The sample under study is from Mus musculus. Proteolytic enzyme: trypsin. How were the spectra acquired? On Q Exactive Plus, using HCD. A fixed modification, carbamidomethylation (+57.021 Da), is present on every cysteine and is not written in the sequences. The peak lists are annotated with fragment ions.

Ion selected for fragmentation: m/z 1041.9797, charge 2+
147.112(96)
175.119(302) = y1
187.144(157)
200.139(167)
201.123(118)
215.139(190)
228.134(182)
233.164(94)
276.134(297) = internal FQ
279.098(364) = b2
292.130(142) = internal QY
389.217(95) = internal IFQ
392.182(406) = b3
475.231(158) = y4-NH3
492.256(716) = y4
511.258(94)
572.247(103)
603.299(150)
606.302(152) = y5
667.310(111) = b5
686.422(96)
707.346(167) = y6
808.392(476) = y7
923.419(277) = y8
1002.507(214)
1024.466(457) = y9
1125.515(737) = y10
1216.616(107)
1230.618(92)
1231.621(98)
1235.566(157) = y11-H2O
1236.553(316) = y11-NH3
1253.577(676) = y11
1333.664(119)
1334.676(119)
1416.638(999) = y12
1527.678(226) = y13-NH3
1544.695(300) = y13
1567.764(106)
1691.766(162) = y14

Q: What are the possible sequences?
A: YDIFQYQTTN[Deamidated]TTNPGYR
Confidence: almost certain, 99%

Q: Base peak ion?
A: The m/z 1416.638 peak is y12, meaning the last 12 residues (YQTTNTTNPGYR), charge 1+.

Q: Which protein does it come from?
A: Metabotropic glutamate receptor 7 (Grm7, Q68ED2), residues 477 to 493.

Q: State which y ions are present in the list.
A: y1, y4, y5, y6, y7, y8, y9, y10, y11, y12, y13 and y14.

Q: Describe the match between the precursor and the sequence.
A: The error is +5.7 ppm, given a calculated m/z of 1041.9738.